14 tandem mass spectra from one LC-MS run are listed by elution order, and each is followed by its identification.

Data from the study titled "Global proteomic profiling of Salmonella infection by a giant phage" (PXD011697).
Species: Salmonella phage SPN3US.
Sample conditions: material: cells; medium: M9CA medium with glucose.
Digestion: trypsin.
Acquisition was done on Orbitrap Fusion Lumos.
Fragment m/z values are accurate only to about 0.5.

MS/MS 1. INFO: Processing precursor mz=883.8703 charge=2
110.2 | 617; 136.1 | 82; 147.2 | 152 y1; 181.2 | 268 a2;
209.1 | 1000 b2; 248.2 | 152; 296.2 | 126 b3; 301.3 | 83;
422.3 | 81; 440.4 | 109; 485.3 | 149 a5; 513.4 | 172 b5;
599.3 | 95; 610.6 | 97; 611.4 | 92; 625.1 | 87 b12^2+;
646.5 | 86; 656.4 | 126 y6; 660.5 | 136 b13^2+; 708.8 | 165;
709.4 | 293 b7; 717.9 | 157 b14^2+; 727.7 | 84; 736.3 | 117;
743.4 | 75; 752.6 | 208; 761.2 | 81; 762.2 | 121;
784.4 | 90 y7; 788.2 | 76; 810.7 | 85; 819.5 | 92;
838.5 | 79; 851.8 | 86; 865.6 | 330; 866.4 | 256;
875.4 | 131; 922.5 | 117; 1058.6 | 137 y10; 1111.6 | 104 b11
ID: HASGC(+57.02)PVC(+57.02)GGQHADSVQ 0.99

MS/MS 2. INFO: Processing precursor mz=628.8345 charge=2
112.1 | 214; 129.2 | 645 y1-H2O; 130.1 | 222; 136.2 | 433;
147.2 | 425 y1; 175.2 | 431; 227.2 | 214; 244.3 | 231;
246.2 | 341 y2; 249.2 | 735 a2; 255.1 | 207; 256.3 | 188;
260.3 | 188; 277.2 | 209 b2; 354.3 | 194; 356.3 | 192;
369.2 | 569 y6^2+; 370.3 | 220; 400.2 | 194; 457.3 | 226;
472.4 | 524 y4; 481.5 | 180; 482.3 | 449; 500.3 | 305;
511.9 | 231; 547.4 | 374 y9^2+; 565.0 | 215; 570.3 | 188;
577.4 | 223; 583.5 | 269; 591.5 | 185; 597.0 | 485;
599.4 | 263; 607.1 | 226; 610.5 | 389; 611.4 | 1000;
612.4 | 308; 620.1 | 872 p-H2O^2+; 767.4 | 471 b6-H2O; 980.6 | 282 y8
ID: YLQDKHPEVK 0.99

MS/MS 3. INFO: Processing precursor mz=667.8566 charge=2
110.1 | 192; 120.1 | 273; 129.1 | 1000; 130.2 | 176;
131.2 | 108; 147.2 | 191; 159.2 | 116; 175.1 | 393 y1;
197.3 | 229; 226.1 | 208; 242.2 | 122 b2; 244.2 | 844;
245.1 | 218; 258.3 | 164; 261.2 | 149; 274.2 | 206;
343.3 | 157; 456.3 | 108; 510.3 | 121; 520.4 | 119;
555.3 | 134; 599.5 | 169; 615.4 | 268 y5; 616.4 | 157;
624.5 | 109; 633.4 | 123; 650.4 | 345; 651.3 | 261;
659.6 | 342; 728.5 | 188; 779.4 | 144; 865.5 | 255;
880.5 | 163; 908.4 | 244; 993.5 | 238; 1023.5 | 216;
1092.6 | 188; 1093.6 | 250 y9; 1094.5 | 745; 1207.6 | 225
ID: KIADEYQQALR 0.90

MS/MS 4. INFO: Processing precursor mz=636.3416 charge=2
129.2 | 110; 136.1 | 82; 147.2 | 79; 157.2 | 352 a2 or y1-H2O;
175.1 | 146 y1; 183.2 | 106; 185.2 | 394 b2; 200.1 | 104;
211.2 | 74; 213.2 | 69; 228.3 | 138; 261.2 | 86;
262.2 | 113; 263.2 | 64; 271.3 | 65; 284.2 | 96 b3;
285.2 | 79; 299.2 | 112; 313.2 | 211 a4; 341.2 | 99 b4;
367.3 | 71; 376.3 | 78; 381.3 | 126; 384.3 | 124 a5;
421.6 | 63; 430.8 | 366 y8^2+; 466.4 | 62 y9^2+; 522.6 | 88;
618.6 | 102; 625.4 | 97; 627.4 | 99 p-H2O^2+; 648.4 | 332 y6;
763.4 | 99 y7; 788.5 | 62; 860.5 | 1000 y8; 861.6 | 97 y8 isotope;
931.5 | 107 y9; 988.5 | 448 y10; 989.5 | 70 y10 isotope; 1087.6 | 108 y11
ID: ALVGAPDGSVMVR 0.99

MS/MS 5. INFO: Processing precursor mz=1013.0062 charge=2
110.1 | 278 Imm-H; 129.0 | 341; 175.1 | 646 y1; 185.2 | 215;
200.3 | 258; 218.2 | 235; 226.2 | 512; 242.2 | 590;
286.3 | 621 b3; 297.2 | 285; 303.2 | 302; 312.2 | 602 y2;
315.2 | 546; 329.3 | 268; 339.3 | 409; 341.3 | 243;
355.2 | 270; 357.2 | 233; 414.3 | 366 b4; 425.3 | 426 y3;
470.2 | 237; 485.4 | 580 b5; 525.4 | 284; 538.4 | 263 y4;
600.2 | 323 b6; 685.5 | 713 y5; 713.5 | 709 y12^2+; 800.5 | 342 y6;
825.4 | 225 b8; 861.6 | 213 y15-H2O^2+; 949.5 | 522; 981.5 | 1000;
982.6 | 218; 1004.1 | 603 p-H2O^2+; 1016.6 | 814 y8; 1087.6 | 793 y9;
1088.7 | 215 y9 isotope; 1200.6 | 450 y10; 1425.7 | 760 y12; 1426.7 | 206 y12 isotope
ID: GDIQADPQLASEDFIIHR 0.99

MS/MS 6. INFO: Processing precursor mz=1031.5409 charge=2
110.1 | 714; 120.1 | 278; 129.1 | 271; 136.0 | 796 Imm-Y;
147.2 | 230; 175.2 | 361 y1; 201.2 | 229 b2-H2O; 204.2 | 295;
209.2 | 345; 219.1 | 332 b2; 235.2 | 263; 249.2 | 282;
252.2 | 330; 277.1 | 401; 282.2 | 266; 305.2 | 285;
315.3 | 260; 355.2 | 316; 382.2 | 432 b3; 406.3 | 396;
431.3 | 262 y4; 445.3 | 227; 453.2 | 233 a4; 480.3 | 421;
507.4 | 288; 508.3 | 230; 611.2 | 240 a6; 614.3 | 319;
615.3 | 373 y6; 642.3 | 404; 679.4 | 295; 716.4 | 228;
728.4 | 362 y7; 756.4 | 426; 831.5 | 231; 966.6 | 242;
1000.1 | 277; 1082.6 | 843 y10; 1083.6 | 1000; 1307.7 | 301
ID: FAYVTGAAAQPEQIALQGAR 0.90

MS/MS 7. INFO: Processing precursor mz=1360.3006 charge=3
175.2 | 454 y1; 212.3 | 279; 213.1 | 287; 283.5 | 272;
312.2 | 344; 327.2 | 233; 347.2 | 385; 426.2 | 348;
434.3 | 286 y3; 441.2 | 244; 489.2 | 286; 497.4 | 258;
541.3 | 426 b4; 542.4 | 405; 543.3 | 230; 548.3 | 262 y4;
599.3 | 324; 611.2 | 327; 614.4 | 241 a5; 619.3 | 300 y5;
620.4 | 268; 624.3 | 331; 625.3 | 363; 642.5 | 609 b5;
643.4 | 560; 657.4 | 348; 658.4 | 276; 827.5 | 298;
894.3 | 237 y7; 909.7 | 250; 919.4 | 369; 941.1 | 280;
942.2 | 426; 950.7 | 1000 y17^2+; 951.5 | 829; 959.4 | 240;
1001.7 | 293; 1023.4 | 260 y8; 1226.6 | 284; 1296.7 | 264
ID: KLWLTPSQQTDGINPDVNATPGGYNSVSDEQM(+15.99)ANQMR 0.90

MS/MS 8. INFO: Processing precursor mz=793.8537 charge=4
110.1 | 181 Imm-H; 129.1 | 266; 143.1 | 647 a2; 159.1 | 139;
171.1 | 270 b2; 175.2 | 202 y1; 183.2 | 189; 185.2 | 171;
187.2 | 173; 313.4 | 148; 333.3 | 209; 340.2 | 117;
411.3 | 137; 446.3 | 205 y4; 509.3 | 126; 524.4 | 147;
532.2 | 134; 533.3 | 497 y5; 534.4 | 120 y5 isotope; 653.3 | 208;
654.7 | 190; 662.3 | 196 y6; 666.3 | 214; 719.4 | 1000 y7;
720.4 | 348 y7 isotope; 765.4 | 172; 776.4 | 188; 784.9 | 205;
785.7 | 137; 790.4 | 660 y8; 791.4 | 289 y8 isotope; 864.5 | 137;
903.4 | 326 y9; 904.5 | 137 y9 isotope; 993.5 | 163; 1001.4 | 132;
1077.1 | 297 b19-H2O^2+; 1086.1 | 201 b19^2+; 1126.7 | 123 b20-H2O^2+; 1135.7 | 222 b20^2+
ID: GLEDDEGSEC(+57.02)HAFHPLC(+57.02)ESVLAGESGTIR 0.90

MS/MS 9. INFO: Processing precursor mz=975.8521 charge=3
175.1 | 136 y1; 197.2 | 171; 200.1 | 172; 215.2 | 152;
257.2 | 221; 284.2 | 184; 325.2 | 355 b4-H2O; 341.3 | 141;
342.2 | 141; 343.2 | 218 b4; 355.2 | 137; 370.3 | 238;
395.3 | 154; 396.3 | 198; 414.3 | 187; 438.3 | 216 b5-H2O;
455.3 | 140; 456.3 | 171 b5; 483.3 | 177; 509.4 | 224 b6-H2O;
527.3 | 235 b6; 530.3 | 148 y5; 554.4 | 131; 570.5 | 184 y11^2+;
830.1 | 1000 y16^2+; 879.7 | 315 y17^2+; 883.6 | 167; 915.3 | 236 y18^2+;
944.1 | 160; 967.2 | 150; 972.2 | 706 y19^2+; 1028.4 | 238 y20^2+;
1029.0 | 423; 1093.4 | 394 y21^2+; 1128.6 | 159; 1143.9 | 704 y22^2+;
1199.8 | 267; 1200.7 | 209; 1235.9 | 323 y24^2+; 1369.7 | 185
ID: AGITLALTELNAVPTSAYPTPASRPGNSR 0.90

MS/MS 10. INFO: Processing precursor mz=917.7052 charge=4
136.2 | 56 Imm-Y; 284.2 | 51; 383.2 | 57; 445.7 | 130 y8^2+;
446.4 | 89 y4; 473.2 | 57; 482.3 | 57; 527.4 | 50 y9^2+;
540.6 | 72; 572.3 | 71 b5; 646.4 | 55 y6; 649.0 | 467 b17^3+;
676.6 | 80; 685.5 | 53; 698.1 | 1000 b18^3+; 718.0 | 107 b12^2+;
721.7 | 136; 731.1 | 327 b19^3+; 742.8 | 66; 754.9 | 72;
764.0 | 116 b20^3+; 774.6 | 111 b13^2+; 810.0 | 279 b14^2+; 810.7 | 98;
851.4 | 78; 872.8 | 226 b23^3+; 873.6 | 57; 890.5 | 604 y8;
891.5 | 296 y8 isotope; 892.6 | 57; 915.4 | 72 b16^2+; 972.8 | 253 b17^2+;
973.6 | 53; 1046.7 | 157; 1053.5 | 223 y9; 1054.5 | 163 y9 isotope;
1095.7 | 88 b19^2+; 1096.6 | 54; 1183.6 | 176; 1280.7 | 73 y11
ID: RGQDDAIM(+15.99)EQHHIAPIDM(+15.99)VVVNLYPFAETVAR 0.90

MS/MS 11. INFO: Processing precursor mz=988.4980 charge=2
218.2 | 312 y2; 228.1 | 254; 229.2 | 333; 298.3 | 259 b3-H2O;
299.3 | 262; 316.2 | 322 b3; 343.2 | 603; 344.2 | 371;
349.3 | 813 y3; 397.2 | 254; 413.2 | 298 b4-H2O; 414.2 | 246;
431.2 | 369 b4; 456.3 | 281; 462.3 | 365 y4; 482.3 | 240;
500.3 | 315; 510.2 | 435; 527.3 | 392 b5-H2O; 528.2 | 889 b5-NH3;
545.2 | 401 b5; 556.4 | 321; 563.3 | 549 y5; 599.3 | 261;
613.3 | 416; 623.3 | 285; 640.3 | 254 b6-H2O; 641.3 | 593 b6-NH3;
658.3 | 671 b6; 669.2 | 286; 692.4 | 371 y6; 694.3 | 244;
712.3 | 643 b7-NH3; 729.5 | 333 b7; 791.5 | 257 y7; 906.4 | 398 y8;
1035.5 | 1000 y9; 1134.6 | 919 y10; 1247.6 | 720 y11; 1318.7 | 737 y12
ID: SDLDNLALVEDVETIMAK 0.99

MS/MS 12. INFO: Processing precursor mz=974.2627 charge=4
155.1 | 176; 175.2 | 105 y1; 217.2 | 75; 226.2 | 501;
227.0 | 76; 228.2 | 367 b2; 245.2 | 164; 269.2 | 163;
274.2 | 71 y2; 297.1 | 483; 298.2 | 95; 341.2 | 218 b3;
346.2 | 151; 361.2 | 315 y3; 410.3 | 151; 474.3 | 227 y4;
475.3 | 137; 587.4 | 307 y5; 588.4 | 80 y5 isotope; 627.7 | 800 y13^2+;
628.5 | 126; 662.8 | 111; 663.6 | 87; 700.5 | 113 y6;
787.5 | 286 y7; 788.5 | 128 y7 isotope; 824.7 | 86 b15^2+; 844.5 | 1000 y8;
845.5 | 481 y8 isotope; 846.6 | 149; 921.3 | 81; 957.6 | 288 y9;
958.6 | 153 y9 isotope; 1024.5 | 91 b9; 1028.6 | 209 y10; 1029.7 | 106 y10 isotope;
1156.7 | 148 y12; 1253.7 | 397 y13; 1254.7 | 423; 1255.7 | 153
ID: LNLFQLSAHPGIVQEGYDETDEIAPGAALGSLLLSVR 0.90

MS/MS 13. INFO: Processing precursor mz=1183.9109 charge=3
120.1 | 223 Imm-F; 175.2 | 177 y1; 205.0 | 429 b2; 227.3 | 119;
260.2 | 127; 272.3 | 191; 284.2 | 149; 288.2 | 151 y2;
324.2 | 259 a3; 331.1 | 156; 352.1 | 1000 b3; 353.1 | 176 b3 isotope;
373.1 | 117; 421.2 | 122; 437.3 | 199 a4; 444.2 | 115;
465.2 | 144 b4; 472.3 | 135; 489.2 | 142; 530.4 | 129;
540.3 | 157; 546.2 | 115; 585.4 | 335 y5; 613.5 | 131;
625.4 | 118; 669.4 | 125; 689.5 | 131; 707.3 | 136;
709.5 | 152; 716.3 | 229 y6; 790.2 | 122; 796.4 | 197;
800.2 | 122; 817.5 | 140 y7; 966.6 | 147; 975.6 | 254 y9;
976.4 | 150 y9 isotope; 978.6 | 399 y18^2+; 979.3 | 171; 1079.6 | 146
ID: M(+15.99)GFIEDVETIMAQIPEGHQTALFSATMPEAIR 0.90

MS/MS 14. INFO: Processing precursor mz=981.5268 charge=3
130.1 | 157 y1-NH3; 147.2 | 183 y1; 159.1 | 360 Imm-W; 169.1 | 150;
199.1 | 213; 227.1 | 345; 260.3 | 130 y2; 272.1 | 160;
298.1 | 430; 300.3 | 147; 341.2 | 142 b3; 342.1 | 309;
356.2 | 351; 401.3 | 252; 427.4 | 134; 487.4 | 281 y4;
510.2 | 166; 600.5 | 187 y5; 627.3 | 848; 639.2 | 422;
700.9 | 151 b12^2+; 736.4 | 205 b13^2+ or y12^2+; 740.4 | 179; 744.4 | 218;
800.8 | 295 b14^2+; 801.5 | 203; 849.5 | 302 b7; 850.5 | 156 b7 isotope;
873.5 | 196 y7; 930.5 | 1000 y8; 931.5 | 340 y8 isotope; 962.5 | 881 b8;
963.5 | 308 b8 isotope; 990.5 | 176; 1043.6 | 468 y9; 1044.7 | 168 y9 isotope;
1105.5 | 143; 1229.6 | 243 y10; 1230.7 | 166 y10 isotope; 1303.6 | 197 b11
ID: INILEHEIPEDPAEIWLGSWINLLK 0.98